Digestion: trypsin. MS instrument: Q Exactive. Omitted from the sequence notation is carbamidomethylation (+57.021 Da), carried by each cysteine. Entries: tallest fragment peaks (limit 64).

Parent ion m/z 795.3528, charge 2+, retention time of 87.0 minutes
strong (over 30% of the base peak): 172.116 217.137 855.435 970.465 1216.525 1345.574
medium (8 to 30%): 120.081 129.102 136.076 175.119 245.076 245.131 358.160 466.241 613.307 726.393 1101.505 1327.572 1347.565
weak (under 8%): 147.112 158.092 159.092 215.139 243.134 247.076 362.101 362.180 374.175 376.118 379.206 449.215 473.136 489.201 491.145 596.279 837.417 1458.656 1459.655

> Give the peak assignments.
{"y1 +R": 175.12, "y3 +GF": 379.21, "y4 +S": 466.24, "y5 +F": 613.31, "y6 +L": 726.39, "y7 +E": 855.44, "y8 +D": 970.47, "y9 +M": 1101.51, "y10 +D": 1216.53, "y11 +E": 1345.57, "y12 +L": 1458.66, "b2 +ML": 245.13, "b3 +E": 374.18, "b4 +D": 489.20, "y1-NH3": 158.09, "y3-NH3": 362.18, "y4-NH3": 449.22, "y5-NH3": 596.28, "y7-H2O": 837.42, "y11-H2O": 1327.57, "a2": 217.14, "int. LE-CO": 215.14, "int. LE": 243.13, "int. ED": 245.08, "int. DM": 247.08, "int. LED": 358.16, "int. DMD": 362.10, "int. EDM": 376.12, "int. EDMD": 491.15, "immonium F": 120.08}

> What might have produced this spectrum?
MLEDMDELFSGFR
Probability: 99%

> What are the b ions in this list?
b2, b3 and b4.

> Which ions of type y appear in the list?
y1, y3, y4, y5, y6, y7, y8, y9, y10, y11 and y12.

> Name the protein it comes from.
Polyol transporter 5 (PLT5, Q8VZ80), residues 490 to 502 (other genes whose proteins hold it: 2).

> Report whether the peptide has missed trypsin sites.
No site was missed.